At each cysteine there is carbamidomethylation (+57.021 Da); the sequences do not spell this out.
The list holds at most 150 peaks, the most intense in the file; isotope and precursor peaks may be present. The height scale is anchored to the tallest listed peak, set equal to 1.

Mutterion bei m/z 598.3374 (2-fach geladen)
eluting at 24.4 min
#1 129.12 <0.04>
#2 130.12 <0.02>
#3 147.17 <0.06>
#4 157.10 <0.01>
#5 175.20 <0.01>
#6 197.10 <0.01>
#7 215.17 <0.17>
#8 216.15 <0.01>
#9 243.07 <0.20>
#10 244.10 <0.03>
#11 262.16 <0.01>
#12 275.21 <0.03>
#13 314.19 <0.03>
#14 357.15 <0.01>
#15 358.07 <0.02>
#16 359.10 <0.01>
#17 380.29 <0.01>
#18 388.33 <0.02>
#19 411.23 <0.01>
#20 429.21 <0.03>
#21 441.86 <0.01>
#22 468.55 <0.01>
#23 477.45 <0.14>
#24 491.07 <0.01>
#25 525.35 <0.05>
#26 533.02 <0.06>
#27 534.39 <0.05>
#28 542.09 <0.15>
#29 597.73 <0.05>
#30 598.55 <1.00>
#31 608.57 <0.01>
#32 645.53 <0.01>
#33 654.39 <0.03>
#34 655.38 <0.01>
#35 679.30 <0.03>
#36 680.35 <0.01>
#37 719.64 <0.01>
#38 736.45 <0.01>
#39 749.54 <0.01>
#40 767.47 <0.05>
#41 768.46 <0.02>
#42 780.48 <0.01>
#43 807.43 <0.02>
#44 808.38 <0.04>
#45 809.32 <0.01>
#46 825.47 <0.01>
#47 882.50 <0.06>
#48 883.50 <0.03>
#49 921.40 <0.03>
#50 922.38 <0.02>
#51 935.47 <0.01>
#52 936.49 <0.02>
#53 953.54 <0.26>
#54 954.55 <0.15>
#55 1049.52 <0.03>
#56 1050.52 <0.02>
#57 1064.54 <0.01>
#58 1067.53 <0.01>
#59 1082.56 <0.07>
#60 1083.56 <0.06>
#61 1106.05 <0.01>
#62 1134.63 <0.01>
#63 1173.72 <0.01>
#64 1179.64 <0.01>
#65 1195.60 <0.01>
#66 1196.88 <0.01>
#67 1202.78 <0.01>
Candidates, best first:
1) IEADLEHLKK | almost certain
Modified residues: none
Elemental formula: C53H90N14O17
Matched intensity: 59%
Protein match: Rho guanine nucleotide exchange factor 12 (Arhgef12, Q8R4H2)
Position in protein: 1509-1518
Measured neutral mass: 1194.660 Da
Fragment annotation: y(1)-18 = 129.12, y(1) = 147.17, a(2) = 215.17, b(2) = 243.07, y(2) = 275.21, b(3) = 314.19, y(3) = 388.33, b(4)-18 = 411.23, b(4) = 429.21, y(7)^2 = 441.86, y(8)^2 = 477.45, y(4) = 525.35, y(9)-18^2 = 533.02, y(9)^2 or b(5) = 542.09, y(5) = 654.39, y(5) 13C = 655.38, y(6)-18 = 749.54, y(6) = 767.47, y(6) 13C = 768.46, a(7) = 780.48, b(7) = 808.38, b(7) 13C = 809.32, y(7) = 882.50, y(7) 13C = 883.50, b(8) = 921.40, b(8) 13C = 922.38, y(8)-18 = 935.47, y(8)-17 = 936.49, y(8) = 953.54, y(8) 13C = 954.55, b(9) = 1049.52, b(9) 13C = 1050.52, y(9)-18 = 1064.54, y(9) = 1082.56, y(9) 13C = 1083.56

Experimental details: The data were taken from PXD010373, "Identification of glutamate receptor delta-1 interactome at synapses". The origin of the sample is Mus musculus. Sample details: strain: Swiss; material: brain synaptic membrane fraction; time: postnatal day 15; extract: immunoprecipitation, on-bead tryptic digest. Protease for the digest: trypsin. These are HCD spectra acquired on Orbitrap Fusion Lumos. Fragments were measured at unit resolution, so match them within 0.5 m/z.